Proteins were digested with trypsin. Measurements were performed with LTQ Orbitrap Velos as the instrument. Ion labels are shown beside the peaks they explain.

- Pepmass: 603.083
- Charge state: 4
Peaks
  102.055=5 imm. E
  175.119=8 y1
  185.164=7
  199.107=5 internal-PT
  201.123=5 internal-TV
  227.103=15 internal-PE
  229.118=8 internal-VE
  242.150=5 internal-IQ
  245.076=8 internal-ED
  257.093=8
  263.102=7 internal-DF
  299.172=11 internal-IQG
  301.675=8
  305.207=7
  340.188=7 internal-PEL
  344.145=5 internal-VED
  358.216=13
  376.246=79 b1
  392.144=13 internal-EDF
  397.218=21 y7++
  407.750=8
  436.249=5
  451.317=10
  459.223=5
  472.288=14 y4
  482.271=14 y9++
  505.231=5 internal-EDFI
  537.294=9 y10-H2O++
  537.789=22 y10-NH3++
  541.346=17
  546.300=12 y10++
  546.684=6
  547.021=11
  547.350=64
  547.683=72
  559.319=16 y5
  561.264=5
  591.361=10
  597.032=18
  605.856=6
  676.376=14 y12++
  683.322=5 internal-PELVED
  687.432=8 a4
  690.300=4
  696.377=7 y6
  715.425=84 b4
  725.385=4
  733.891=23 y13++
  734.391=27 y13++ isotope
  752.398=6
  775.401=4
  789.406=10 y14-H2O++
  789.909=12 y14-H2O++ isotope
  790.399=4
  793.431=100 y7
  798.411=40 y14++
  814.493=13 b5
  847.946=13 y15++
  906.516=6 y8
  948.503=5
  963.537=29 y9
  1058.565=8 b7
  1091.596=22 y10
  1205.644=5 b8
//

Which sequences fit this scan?
  (itraq8)-APELVEDFIQGLPHSPTVR	confident

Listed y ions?
y1, y4, y5, y6, y7, y8, y9, y10, y12, y13, y14 and y15.

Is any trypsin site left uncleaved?
Zero missed sites.